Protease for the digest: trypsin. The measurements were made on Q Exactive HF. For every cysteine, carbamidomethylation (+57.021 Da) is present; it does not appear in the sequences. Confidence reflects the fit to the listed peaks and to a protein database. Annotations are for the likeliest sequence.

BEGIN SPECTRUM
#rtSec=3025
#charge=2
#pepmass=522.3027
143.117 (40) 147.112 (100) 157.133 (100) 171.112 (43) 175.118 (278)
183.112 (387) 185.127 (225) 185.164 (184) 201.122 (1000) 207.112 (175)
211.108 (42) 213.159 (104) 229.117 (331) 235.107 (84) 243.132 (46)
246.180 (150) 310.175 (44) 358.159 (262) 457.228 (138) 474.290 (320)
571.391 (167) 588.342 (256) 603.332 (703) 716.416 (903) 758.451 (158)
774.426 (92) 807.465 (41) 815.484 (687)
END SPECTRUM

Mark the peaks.
y1 +K at 147.11, y2 +V at 246.18, y4 +DI at 474.29, y5 +Q(deam) at 603.33, y6 +L at 716.42, y7 +V at 815.48, b2 +EV at 229.12, b2-H2O at 211.11, b3-H2O at 310.18, a2 at 201.12, int VL-CO at 185.16, int VL at 213.16, int LQ(deam) at 243.13, int LQ(deam)D at 358.16, int VLQ(deam)D at 457.23

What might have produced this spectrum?
EVVLQ(deam)DIVK - 0.99

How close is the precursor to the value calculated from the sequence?
Calculated m/z: 522.3028; error: -0.2 ppm.

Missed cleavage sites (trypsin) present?
No missed cleavages.

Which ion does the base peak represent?
That peak, m/z 201.122, is a2: the first 2 residues (EV), charge 1+, minus CO.

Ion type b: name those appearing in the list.
b2.